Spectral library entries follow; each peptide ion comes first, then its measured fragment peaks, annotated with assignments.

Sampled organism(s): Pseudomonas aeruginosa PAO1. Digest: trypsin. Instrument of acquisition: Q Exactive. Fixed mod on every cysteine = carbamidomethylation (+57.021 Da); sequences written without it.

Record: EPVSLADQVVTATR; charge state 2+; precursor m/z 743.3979
{159.076, 15}
{169.096, 15} [internal-VS-H2O]
{175.118, 15} [y1+]
{187.108, 8} [internal-VS]
{199.106, 12} [a2+]
{209.091, 8} [b2-H2O+]
{211.144, 8}
{230.113, 8}
{280.165, 34}
{377.182, 64}
{395.192, 13} [b4-H2O+]
{448.252, 18} [y4+]
{481.026, 10}
{490.263, 16}
{547.318, 38} [y5+]
{774.445, 32} [y7+]
{838.382, 57}
{889.474, 59} [y8+]
{960.505, 100} [y9+]
{985.448, 48}
{1072.478, 50}
{1073.587, 40} [y10+]
{1074.622, 12}
{1143.504, 13}
{1160.627, 39} [y11+]
{1257.559, 17}
Confidence: 0.99

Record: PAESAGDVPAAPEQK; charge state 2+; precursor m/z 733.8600
{169.097, 47} [b2+]
{175.118, 7}
{227.102, 9} [internal-PE]
{258.145, 9} [y2-NH3+]
{298.139, 28} [b3+]
{385.172, 13} [b4+]
{501.268, 80} [y4+]
{572.301, 9} [y5+]
{628.255, 27} [b7+]
{740.394, 100} [y7+]
{839.461, 13} [y8+]
{1011.508, 12} [y10+]
{1012.500, 12}
Confidence: 0.99